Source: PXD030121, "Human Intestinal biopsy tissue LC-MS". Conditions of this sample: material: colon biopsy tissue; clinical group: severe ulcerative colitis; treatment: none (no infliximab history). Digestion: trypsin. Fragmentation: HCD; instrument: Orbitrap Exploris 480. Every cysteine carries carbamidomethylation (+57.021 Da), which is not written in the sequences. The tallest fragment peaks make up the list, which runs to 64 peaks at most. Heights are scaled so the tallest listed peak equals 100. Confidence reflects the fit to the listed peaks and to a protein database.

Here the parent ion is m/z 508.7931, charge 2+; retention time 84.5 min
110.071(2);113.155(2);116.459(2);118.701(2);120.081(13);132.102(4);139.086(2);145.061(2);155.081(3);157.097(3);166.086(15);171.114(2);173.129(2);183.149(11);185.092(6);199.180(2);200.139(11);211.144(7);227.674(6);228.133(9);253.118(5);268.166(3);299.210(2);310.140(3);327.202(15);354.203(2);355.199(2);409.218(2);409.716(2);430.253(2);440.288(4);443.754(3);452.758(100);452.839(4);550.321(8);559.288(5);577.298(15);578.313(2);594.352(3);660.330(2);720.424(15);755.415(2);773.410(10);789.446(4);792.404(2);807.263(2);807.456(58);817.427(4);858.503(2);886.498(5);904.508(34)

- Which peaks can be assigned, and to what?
  120.081  F immonium
166.086  y1
200.139  a2
228.133  b2
253.118  y2
268.166  int. LPG
299.210  a3
310.140  y3
327.202  b3
440.288  b4
559.288  y6-18
577.298  y6
594.352  b6
789.446  y8

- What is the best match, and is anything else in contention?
  NLVLPGIGSF 99%

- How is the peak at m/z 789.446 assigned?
  The peak at m/z 789.446 is y8: the last 8 residues (VLPGIGSF), charge 1+.

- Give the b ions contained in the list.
  b2, b3, b4 and b6.

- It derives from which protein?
  NEDD8-activating enzyme E1 regulatory subunit (NAE1, Q13564), residues 48 to 57.

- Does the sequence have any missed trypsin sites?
  Zero.